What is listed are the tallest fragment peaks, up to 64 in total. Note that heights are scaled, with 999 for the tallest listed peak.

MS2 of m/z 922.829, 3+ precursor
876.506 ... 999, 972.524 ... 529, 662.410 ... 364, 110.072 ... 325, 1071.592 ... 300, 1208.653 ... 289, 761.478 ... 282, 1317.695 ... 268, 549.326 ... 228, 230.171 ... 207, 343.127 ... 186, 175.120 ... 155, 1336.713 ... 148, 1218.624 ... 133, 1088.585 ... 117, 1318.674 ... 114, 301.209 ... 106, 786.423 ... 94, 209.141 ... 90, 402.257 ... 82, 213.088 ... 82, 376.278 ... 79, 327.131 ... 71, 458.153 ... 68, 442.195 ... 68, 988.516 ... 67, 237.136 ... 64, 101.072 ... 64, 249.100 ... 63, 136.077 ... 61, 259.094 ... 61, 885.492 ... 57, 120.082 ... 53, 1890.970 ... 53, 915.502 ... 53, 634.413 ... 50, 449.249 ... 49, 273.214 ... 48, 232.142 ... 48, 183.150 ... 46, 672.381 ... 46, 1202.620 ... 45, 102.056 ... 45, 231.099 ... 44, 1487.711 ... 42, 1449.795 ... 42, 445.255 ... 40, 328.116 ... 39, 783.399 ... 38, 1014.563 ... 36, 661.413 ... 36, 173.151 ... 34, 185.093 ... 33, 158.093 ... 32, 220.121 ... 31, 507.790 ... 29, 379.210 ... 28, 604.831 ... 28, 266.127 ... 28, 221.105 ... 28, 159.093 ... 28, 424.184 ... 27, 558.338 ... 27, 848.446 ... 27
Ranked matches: not identified
Measured neutral mass: 2765.465 Da

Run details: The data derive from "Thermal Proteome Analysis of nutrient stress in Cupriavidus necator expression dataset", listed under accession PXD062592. The sample was taken from Cupriavidus necator H16. Sample details: strain: H16; material: cells. Digested with trypsin. Spectra from Q Exactive. Processing: isotope clusters collapsed and converted to charge 1; other peaks left as measured.